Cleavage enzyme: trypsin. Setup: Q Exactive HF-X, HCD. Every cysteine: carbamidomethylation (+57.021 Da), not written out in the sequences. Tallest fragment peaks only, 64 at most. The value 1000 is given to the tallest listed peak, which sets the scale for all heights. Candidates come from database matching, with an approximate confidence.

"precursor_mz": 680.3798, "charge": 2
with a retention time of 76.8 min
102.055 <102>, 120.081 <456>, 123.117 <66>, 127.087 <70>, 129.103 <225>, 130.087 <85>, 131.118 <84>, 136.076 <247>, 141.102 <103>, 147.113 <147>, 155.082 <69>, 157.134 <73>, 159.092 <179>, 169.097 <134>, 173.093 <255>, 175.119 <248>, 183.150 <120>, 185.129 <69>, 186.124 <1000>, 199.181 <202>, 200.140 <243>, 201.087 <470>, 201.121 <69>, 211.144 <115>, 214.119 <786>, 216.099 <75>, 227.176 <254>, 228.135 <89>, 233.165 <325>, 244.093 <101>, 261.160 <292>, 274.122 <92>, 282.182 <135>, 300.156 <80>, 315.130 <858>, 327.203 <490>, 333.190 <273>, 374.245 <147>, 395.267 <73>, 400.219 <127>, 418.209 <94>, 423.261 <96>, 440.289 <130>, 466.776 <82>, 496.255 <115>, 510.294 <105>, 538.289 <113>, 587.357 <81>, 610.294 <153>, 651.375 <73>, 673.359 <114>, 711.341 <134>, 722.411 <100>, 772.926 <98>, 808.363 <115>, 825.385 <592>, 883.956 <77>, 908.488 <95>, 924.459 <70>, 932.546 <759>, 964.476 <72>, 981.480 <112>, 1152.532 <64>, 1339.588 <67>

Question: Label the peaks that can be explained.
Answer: immonium E (102.055), y1-H2O (129.103), y1-NH3 (130.087), immonium Y (136.076), y1 (147.113), a2 (173.093), b2 (201.087), internal PLA (282.182), internal AID (300.156), b3 (315.130), internal LPLA (395.267), y3 (423.261), y8²⁺ (466.776), internal PLAID (510.294), y4 (538.289), y5 (651.375), internal PLAIDY (673.359), y6 (722.411), y8 (932.546)

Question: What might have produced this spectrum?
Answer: AENLPLAIDYLK
Assignment confidence: very strong, 99%
Probable co-eluting peptide: NVILFIADGNGVNTNYGTR [z=3] - y1 (175.119), b2 (214.119), b3 (327.203), y3 (333.190), b4 (440.289), y4 (496.255), b5 (587.357), y5 (610.294), y6 (711.341), y7 (825.385), y8 (924.459), y9 (981.480)